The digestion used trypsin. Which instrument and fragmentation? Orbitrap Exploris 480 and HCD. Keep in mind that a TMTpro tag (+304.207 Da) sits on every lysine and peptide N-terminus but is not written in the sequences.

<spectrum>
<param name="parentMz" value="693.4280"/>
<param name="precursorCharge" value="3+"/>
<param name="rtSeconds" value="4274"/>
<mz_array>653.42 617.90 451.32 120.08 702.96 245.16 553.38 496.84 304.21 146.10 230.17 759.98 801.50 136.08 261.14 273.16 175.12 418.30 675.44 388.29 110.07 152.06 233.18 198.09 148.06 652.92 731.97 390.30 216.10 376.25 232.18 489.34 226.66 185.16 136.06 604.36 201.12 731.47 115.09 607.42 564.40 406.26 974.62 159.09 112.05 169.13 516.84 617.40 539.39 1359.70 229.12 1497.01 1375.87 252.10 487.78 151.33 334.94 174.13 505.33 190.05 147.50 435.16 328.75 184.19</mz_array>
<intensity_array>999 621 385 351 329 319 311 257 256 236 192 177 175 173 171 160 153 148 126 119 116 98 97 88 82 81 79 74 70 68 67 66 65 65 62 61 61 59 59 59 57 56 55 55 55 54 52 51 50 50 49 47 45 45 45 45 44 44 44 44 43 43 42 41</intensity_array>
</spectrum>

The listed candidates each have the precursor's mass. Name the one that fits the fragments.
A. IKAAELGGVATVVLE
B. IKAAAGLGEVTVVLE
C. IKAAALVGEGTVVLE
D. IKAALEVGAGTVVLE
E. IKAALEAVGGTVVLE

The peptide is IKAALEAVGGTVVLE (E). Compare the matched b and y ions: 6 for A, 5 for B, 6 for C, 8 for D and 10 for E.

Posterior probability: 99%
Assignments: 148.06 y1, 198.09 internal GGT-H2O, 201.12 internal TV, 216.10 internal GGT, 261.14 y2, 390.30 a1, 418.30 b1, 496.84 b4(2+), 553.38 b5(2+), 617.90 b6(2+), 653.42 b7(2+), 702.96 b8(2+), 731.47 b9(2+), 731.97 b9(2+) iso1, 759.98 b10(2+), 801.50 b11-H2O(2+)